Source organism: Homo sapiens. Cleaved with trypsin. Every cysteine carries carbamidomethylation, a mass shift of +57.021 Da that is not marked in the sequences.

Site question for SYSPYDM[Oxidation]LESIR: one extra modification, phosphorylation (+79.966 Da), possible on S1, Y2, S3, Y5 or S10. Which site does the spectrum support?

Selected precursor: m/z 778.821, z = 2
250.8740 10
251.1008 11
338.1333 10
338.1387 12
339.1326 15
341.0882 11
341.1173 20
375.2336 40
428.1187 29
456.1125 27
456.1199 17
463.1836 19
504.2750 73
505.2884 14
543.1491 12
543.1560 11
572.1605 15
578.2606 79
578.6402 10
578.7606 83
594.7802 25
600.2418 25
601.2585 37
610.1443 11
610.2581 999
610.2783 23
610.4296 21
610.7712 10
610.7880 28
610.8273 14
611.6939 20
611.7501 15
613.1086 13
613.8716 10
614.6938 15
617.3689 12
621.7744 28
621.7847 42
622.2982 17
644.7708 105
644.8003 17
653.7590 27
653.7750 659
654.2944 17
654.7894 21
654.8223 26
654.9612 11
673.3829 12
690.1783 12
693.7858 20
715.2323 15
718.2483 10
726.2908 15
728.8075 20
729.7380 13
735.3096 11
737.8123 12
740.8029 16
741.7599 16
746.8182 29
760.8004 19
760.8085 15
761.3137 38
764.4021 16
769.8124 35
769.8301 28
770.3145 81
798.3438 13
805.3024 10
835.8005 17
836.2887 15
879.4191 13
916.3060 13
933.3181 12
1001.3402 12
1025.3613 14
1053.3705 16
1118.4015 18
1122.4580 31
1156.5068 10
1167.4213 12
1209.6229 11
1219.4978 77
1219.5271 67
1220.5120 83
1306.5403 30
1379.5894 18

It is on Y5, making the peptide SYSPY[Phospho]DM[Oxidation]LESIR. ion(s): y9^2+ at 610.2581, y8 at 1122.4580 and y9 at 1219.4978 | fits: Y5 | does not fit: S3. The site that agrees with y9^2+ at 610.2581, y10^2+ at 653.7750 and y9 at 1219.4978 is Y5 and not Y2. Take y9^2+ at 610.2581, y10^2+ at 653.7750 and y9 at 1219.4978: this evidence fits Y5 and not S1.

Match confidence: 99%
Assignments:
- 375.23: y3 +SIR
- 504.28: y4 +E
- 617.37: y5 +L
- 764.40: y6 +M[Oxidation]
- 879.42: y7 +D
- 1122.46: y8 +Y[Phospho]
- 1219.50: y9 +P
- 610.26: y9^2+
- 1306.54: y10 +S
- 653.78: y10^2+
- 735.31: y11^2+ +Y
- 251.10: b2 +SY
- 338.13: b3 +S
- 1053.37: b8
- 578.26: y9-CH4SO^2+
- 601.26: y9-H2O^2+
- 621.77: y10-CH4SO^2+
- 644.77: y10-H2O^2+
- 726.29: y11-H2O^2+
- 746.82: p-CH4SO^2+
- 769.81: p-H2O^2+
- 770.31: p-NH3^2+
- 341.09: internal PY[Phospho]
- 456.12: internal PY[Phospho]D
- 543.15: internal SPY[Phospho]D
- 578.76: y9-CH4SO^2+ isotope